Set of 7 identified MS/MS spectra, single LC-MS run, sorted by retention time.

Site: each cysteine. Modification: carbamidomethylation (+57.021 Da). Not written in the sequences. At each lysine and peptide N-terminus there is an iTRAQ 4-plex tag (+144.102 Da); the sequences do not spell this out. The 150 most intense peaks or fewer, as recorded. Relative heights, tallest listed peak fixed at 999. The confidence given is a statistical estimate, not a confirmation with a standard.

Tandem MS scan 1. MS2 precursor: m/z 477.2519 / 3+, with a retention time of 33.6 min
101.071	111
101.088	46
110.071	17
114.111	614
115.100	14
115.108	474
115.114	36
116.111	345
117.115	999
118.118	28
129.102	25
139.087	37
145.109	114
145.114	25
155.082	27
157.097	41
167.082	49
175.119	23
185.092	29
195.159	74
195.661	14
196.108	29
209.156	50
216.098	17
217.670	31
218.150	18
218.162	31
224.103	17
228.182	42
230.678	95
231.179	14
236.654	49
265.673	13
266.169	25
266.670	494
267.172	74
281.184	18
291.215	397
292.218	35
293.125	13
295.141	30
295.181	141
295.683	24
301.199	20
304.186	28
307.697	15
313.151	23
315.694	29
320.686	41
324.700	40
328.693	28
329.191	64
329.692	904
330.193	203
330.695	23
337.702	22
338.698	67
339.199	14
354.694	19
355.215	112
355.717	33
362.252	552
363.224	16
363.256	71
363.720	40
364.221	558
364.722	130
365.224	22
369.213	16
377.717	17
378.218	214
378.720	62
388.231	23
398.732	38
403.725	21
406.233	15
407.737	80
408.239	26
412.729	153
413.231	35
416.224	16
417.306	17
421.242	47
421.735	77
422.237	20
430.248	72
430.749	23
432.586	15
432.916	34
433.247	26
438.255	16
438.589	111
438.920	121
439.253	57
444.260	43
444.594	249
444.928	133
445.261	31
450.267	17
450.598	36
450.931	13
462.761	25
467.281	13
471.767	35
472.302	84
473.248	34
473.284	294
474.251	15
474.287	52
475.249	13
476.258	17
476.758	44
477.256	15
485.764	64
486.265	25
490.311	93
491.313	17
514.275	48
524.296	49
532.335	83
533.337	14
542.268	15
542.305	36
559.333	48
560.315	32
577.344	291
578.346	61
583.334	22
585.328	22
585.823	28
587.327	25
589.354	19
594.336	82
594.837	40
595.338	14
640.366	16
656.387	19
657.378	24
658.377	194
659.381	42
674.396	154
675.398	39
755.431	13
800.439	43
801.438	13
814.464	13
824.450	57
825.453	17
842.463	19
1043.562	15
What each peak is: 291.215 y(1) +K, 362.252 y(2) +A, 490.311 y(3) +Q, 577.344 y(4) +S, 674.396 y(5) +P, 337.702 y(5)²⁺, 417.306 b(1) +K, 209.156 b(1)²⁺, 532.335 b(2) +D, 266.670 b(2)²⁺, 589.354 b(3) +G, 295.181 b(3)²⁺, 472.302 y(3)-H2O, 473.284 y(3)-NH3, 559.333 y(4)-H2O, 560.315 y(4)-NH3, 656.387 y(5)-H2O, 328.693 y(5)-H2O²⁺, 329.191 y(5)-NH3²⁺, 800.439 y(7)-H3PO4, 658.377 b(4)-H3PO4, 329.692 b(4)-H3PO4²⁺, 755.431 b(5)-H3PO4, 378.218 b(5)-H3PO4²⁺, 842.463 b(6)-H3PO4, 421.735 b(6)-H3PO4²⁺, 485.764 b(7)-H3PO4²⁺, 444.594 precursor-H3PO4³⁺, 477.256 precursor³⁺, 157.097 internal PS-CO, 167.082 internal PS-H2O, 185.092 internal PS, 216.098 internal SQ, 295.141 internal PSQ-H2O, 313.151 internal PSQ, 101.071 immonium Q, 145.109 cleaved tag, 114.111 reporter, 115.108 reporter, 115.114 reporter, 116.111 reporter, 117.115 reporter, 118.118 reporter 13C, 267.172 b(2)²⁺ 13C, 292.218 y(1) 13C, 295.683 b(3)²⁺ 13C, 330.193 b(4)-H3PO4²⁺ 13C, 330.695 b(4)-H3PO4²⁺ 13C2, 363.256 y(2) 13C, 378.720 b(5)-H3PO4²⁺ 13C, 422.237 b(6)-H3PO4²⁺ 13C, 444.928 precursor-H3PO4³⁺ 13C, 445.261 precursor-H3PO4³⁺ 13C2, 474.287 y(3)-NH3 13C, 486.265 b(7)-H3PO4²⁺ 13C, 491.313 y(3) 13C, 533.337 b(2) 13C, 578.346 y(4) 13C, 659.381 b(4)-H3PO4 13C, 675.398 y(5) 13C, 801.438 y(7)-H3PO4 13C
Top hit: KDGS(+79.97)PSQAK
P(correct): 0.99
Chemical formula: C49[13C]9H101N15[15N]3O21P; Theoretical neutral mass: 1428.7339 Da; Protein: Ribosome-binding protein 1 (Rrbp1, Q99PL5); Species: Mus musculus; Stretches of unproven order: none

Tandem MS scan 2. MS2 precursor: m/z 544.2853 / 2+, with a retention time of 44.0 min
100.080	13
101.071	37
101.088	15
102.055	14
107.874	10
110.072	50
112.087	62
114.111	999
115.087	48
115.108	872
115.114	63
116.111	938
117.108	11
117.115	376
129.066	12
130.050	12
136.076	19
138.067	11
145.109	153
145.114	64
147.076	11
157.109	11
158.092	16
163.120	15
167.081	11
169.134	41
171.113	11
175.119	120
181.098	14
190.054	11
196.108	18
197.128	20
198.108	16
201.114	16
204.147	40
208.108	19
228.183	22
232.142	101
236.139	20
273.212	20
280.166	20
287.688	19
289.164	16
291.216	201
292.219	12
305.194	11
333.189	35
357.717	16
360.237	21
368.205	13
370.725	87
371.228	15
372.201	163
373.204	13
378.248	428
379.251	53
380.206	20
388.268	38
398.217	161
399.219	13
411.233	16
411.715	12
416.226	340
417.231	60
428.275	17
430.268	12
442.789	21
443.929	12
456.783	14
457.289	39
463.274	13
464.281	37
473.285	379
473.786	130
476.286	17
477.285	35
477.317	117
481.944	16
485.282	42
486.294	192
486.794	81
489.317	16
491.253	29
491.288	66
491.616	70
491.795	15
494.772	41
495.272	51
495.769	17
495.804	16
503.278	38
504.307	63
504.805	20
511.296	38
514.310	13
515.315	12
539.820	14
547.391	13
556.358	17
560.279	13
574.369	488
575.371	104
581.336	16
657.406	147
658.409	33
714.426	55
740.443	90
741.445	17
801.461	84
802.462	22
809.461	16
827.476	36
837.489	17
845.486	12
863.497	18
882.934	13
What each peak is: 291.216 y(1) +K, 378.248 y(2) +S, 477.317 y(3) +V, 574.369 y(4) +P, 287.688 y(4)²⁺, 232.142 b(1) +S, 333.189 b(2) +T, 360.237 y(2)-H2O, 556.358 y(4)-H2O, 657.406 y(5)-H3PO4, 416.226 b(3)-H3PO4, 204.147 a(1), 305.194 a(2), 145.109 cleaved tag, 114.111 reporter, 115.108 reporter, 115.114 reporter, 116.111 reporter, 117.108 reporter, 117.115 reporter, 292.219 y(1) 13C, 379.251 y(2) 13C, 417.231 b(3)-H3PO4 13C, 575.371 y(4) 13C, 658.409 y(5)-H3PO4 13C
Top hit: STT(+79.97)PVSK
P(correct): 0.99
Chemical formula: C38[13C]6H79N10[15N]2O17P; Theoretical neutral mass: 1086.5566 Da; Protein: Transducin-like enhancer protein 4 (Tle4, Q62441); Species: Mus musculus; Stretches of unproven order: none

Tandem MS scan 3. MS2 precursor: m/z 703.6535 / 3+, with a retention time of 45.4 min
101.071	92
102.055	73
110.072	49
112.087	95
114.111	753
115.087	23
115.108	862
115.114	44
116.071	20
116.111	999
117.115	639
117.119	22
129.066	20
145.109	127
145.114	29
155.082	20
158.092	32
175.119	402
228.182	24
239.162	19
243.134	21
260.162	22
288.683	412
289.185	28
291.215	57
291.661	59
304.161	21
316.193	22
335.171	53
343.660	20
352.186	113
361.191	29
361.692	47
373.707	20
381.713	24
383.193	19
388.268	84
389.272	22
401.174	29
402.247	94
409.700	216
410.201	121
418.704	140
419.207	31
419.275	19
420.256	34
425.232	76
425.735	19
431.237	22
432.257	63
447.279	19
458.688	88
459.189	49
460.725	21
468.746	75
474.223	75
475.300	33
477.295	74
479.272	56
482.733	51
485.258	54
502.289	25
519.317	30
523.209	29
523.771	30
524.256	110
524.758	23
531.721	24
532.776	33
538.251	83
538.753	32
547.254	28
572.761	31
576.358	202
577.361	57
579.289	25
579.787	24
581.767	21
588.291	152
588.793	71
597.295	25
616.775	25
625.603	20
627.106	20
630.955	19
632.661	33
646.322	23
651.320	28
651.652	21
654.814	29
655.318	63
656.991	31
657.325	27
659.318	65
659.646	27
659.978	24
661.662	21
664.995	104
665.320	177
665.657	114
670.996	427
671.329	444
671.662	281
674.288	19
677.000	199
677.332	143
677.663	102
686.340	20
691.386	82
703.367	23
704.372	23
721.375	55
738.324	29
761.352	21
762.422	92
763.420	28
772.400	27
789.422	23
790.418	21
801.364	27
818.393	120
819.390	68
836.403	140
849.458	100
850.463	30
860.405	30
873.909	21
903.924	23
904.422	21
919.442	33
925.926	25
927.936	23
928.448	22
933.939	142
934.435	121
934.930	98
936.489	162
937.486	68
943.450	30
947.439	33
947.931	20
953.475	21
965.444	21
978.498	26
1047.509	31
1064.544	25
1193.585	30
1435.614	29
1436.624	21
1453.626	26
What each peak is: 175.119 y(1) +R, 304.161 y(2) +E, 576.358 y(3) +K, 288.683 y(3)²⁺, 691.386 y(4) +D, 762.422 y(5) +A, 381.713 y(5)²⁺, 849.458 y(6) +S, 425.232 y(6)²⁺, 936.489 y(7) +S, 468.746 y(7)²⁺, 1064.544 y(8) +Q, 532.776 y(8)²⁺, 1193.585 y(9) +E, 597.295 y(9)²⁺, 654.814 y(10)²⁺ +D, 519.317 b(3) +FAR, 260.162 b(3)²⁺, 343.660 b(4)²⁺ +S(+79.97), 401.174 b(5)²⁺ +D, 458.688 b(6)²⁺ +D, 523.209 b(7)²⁺ +E, 158.092 y(1)-NH3, 1047.509 y(8)-NH3, 523.771 y(8)-H2O²⁺, 588.291 y(9)-H2O²⁺, 860.405 y(14)-H3PO4²⁺, 502.289 b(3)-NH3, 352.186 b(5)-H3PO4²⁺, 818.393 b(6)-H3PO4, 409.700 b(6)-H3PO4²⁺, 947.439 b(7)-H3PO4, 474.223 b(7)-H3PO4²⁺, 538.251 b(8)-H3PO4²⁺, 581.767 b(9)-H3PO4²⁺, 1435.614 b(12)-H3PO4, 670.996 precursor-H3PO4³⁺, 402.247 internal KE, 101.071 immonium Q, 102.055 immonium E, 112.087 immonium R-NH3, 145.109 cleaved tag, 114.111 reporter, 115.108 reporter, 115.114 reporter, 116.111 reporter, 117.115 reporter, 117.119 reporter, 289.185 y(3)²⁺ 13C, 410.201 b(6)-H3PO4²⁺ 13C, 425.735 y(6)²⁺ 13C, 459.189 b(6)²⁺ 13C, 538.753 b(8)-H3PO4²⁺ 13C, 577.361 y(3) 13C, 588.793 y(9)-H2O²⁺ 13C, 671.329 precursor-H3PO4³⁺ 13C, 671.662 precursor-H3PO4³⁺ 13C2, 763.420 y(5) 13C, 819.390 b(6)-H3PO4 13C, 850.463 y(6) 13C, 937.486 y(7) 13C, 1436.624 b(12)-H3PO4 13C
Top hit: FARS(+79.97)DDEQSSADKER
P(correct): 0.99
Chemical formula: C77[13C]6H134N25[15N]2O35P; Theoretical neutral mass: 2107.9415 Da; Protein: Aryl hydrocarbon receptor nuclear translocator (Arnt, P53762); Species: Mus musculus; Stretches of unproven order: F1-R3

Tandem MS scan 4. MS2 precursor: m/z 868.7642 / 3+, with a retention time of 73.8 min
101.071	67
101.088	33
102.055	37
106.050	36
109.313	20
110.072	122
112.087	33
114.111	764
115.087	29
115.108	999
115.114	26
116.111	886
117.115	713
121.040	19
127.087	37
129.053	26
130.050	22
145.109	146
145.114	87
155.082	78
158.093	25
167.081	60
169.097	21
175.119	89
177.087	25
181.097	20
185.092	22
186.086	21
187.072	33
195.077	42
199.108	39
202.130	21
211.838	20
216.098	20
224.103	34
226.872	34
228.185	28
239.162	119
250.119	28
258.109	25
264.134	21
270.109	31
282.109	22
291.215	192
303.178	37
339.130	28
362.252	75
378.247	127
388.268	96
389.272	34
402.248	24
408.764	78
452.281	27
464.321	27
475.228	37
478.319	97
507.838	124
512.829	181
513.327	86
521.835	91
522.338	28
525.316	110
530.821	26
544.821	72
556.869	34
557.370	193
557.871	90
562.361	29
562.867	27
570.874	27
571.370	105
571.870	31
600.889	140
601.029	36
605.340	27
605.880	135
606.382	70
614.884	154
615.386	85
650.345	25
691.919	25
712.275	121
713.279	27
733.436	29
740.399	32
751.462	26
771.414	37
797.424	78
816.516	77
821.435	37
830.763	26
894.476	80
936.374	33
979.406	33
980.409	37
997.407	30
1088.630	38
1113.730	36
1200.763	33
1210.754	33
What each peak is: 291.215 y(1) +K, 378.247 y(2) +S, 525.316 y(3) +F, 740.399 y(5) +SQ, 797.424 y(6) +G, 894.476 y(7) +P, 816.516 b(5), 408.764 b(5)²⁺, 452.281 b(6)²⁺ +S, 1088.630 b(8) +GQ, 544.821 b(8)²⁺, 557.370 b(3)-H2O, 270.109 internal PGD, 101.071 immonium Q, 102.055 immonium E, 145.109 cleaved tag, 114.111 reporter, 115.108 reporter, 115.114 reporter, 116.111 reporter, 117.115 reporter
Top hit: KASLQSGQEGPGDS(+79.97)PGSQFSK
P(correct): 0.90
Chemical formula: C99[13C]9H175N29[15N]3O40P; Theoretical neutral mass: 2603.2594 Da; Protein: Forkhead box protein O1 (Foxo1, Q9R1E0); Species: Mus musculus; Stretches of unproven order: K1-Q5, G7-Q8, E9-S14, S17-Q18

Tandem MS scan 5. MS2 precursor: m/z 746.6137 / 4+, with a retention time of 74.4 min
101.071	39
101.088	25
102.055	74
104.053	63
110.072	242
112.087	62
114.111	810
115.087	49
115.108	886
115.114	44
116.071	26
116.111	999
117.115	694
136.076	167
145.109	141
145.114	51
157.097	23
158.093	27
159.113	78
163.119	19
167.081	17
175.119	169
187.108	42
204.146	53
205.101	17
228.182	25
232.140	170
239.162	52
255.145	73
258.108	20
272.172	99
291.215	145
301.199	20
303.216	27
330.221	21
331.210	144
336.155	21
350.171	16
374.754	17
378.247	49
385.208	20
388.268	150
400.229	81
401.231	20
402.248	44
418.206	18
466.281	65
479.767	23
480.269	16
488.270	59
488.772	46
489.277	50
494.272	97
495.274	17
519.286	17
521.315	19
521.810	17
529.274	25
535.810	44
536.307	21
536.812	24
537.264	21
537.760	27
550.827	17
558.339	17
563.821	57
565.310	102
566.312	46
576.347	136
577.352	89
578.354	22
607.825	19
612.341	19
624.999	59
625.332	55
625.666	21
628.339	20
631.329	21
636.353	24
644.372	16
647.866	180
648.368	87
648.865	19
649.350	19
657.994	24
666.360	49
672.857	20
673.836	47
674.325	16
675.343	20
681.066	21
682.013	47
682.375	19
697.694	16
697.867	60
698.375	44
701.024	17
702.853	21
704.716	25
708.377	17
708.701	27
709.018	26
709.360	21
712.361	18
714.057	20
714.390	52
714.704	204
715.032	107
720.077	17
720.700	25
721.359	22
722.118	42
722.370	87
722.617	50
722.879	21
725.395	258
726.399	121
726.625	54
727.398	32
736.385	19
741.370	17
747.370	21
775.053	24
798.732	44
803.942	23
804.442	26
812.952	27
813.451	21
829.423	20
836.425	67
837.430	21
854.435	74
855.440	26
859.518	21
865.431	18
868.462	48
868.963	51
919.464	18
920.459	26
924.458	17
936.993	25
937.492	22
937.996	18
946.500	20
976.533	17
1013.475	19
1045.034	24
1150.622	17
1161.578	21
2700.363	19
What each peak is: 175.119 y(1) +R, 272.172 y(2) +P, 400.229 y(3) +Q, 529.274 y(4) +E, 628.339 y(5) +V, 725.395 y(6) +P, 854.435 y(7) +E, 563.821 y(8)²⁺ +K, 647.866 y(10)²⁺ +PA, 232.140 b(1) +S, 331.210 b(2) +V, 494.272 b(3) +Y, 565.310 b(4) +A, 666.360 b(5) +T, 1013.475 b(8) +MTD, 158.093 y(1)-NH3, 255.145 y(2)-NH3, 708.377 y(6)-NH3, 836.425 y(7)-H2O, 682.375 y(11)-H3PO4²⁺, 722.370 y(11)-H2O²⁺, 803.942 y(13)-H3PO4²⁺, 868.462 y(14)-H3PO4²⁺, 936.993 y(15)-H3PO4²⁺, 1045.034 y(17)-H3PO4²⁺, 204.146 a(1), 303.216 a(2), 466.281 a(3), 722.118 precursor-H3PO4⁴⁺, 258.108 internal EQ, 336.155 internal YAT, 402.248 internal KE, 101.071 immonium Q, 102.055 immonium E, 104.053 immonium M, 110.072 immonium H, 112.087 immonium R-NH3, 136.076 immonium Y, 145.109 cleaved tag, 114.111 reporter, 115.108 reporter, 115.114 reporter, 116.111 reporter, 117.115 reporter, 401.231 y(3) 13C, 495.274 b(3) 13C, 566.312 b(4) 13C, 648.368 y(10)²⁺ 13C, 648.865 y(10)²⁺ 13C2, 726.399 y(6) 13C, 727.398 y(6) 13C2, 804.442 y(13)-H3PO4²⁺ 13C, 837.430 y(7)-H2O 13C, 855.440 y(7) 13C, 868.963 y(14)-H3PO4²⁺ 13C, 937.492 y(15)-H3PO4²⁺ 13C, 937.996 y(15)-H3PO4²⁺ 13C2
Top hit: SVYATMTDHESRS(+79.97)PAKEPVEQPR
P(correct): 0.95
Other candidates: SVYATMTDHES(+79.97)RSPAKEPVEQPR 0.05
Localization is not certain.
Chemical formula: C118[13C]6H200N35[15N]2O44PS; Theoretical neutral mass: 2982.4150 Da; Protein: Msx2-interacting protein (Spen, Q62504); Species: Mus musculus; Stretches of unproven order: M6-D8, H9-S13, P14-A15

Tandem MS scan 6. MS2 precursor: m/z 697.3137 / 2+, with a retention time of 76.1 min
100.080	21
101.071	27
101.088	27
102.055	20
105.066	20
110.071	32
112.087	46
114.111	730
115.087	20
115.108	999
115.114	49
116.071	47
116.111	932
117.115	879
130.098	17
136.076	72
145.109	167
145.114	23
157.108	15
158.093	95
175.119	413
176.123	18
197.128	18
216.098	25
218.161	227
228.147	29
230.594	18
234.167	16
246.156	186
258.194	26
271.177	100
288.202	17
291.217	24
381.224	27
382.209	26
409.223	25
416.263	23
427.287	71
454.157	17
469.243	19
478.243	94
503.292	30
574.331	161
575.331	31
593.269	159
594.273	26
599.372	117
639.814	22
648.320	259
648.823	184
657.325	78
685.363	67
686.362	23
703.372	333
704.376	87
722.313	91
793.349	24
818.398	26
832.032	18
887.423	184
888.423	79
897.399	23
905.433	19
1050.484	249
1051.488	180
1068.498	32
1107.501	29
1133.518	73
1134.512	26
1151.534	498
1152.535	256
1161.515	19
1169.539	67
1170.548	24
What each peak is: 175.119 y(1) +R, 288.202 y(2) +L, 416.263 y(3) +Q, 503.292 y(4) +S, 574.331 y(5) +A, 703.372 y(6) +E, 818.398 y(7) +D, 246.156 b(1) +T, 409.223 b(2) +Y, 157.108 y(1)-H2O, 158.093 y(1)-NH3, 271.177 y(2)-NH3, 685.363 y(6)-H2O, 887.423 y(8)-H3PO4, 1050.484 y(9)-H3PO4, 478.243 b(3)-H3PO4, 593.269 b(4)-H3PO4, 722.313 b(5)-H3PO4, 793.349 b(6)-H3PO4, 218.161 a(1), 381.224 a(2), 648.320 precursor-H3PO4²⁺, 216.098 internal SQ, 101.071 immonium Q, 102.055 immonium E, 112.087 immonium R-NH3, 136.076 immonium Y, 145.109 cleaved tag, 114.111 reporter, 115.108 reporter, 115.114 reporter, 116.111 reporter, 117.115 reporter, 176.123 y(1) 13C, 575.331 y(5) 13C, 594.273 b(4)-H3PO4 13C, 648.823 precursor-H3PO4²⁺ 13C, 686.362 y(6)-H2O 13C, 704.376 y(6) 13C, 888.423 y(8)-H3PO4 13C, 1051.488 y(9)-H3PO4 13C
Top hit: TYS(+79.97)DEASQLR
P(correct): 0.99
Chemical formula: C52[13C]3H89N15[15N]O24P; Theoretical neutral mass: 1392.6044 Da; Protein: Rab11 family-interacting protein 5 (Rab11fip5, Q8R361); Species: Mus musculus; Stretches of unproven order: none

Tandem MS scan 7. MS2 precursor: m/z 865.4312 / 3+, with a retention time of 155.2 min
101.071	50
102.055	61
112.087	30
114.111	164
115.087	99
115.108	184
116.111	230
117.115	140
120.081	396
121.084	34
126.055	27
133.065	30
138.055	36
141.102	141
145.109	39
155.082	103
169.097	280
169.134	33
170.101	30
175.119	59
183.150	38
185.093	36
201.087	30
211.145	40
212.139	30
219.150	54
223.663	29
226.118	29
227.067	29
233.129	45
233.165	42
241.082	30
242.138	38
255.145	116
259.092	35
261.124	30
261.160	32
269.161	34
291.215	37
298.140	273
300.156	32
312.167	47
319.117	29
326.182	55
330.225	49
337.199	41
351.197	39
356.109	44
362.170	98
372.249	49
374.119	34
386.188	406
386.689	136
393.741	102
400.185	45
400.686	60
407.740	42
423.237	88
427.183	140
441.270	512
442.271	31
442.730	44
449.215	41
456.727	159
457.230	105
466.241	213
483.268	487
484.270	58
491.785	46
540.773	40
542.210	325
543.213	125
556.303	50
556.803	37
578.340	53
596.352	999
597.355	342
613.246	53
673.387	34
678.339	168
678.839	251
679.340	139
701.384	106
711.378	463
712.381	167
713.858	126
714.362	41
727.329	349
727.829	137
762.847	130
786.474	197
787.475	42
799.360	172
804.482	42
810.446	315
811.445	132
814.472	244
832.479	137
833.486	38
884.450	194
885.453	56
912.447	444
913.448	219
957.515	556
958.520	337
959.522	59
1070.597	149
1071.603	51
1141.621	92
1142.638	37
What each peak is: 175.119 y(1) +R, 483.268 y(5), 242.138 y(5)²⁺, 596.352 y(6) +L, 711.378 y(7) +D, 810.446 y(8) +V, 957.515 y(9) +F, 1070.597 y(10) +L, 372.249 b(2) +AR, 799.360 b(5) +S(+79.97)PY, 400.185 b(5)²⁺, 912.447 b(6) +L, 456.727 b(6)²⁺, 540.773 b(8)²⁺ +PA, 727.329 b(11)²⁺ +EED, 762.847 b(12)²⁺ +A, 255.145 y(2)-NH3, 312.167 y(3)-NH3, 466.241 y(5)-NH3, 441.270 b(3)-H3PO4, 261.124 b(3)-H2O²⁺, 701.384 b(5)-H3PO4, 351.197 b(5)-H3PO4²⁺, 814.472 b(6)-H3PO4, 407.740 b(6)-H3PO4²⁺, 491.785 b(8)-H3PO4²⁺, 556.303 b(9)-H3PO4²⁺, 678.339 b(11)-H3PO4²⁺, 713.858 b(12)-H3PO4²⁺, 884.450 a(6), 141.102 internal PA-CO, 155.082 internal PG, 169.097 internal PA, 183.150 internal LP-CO, 201.087 internal AE, 211.145 internal LP, 233.165 internal LF-CO, 241.082 internal EE-H2O, 259.092 internal EE, 261.160 internal LF, 298.140 internal PAE, 300.156 internal DAL, 356.109 internal EED-H2O, 362.170 internal FVD, 374.119 internal EED, 427.183 internal PAEE, 542.210 internal PAEED, 613.246 internal PAEEDA, 102.055 immonium E, 112.087 immonium R-NH3, 120.081 immonium F, 145.109 cleaved tag, 114.111 reporter, 115.108 reporter, 116.111 reporter, 117.115 reporter, 121.084 immonium F 13C, 170.101 internal PA 13C, 442.271 b(3)-H3PO4 13C, 457.230 b(6)²⁺ 13C, 484.270 y(5) 13C, 543.213 internal PAEED 13C, 556.803 b(9)-H3PO4²⁺ 13C, 597.355 y(6) 13C, 678.839 b(11)-H3PO4²⁺ 13C, 679.340 b(11)-H3PO4²⁺ 13C2, 712.381 y(7) 13C, 714.362 b(12)-H3PO4²⁺ 13C, 727.829 b(11)²⁺ 13C, 811.445 y(8) 13C, 885.453 a(6) 13C, 913.448 b(6) 13C, 958.520 y(9) 13C, 959.522 y(9) 13C2, 1071.603 y(10) 13C
Top hit: ARS(+79.97)PYLPAEEDALFVDLPGGPR
P(correct): 0.99
Chemical formula: C111[13C]3H177N29[15N]O37P; Theoretical neutral mass: 2593.2700 Da; Protein: Pleckstrin homology domain-containing family A member 7 (Plekha7, Q3UIL6); Species: Mus musculus; Stretches of unproven order: A1-R2, S3-Y5, P7-A8, E9-D11, P18-P21

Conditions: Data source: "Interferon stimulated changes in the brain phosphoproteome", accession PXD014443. Source organism: Mus musculus. Sample details: material: primary astrocytes; extract: singly phosphorylated peptides; fraction: 2. Proteins were digested with trypsin. Instrument = Q Exactive.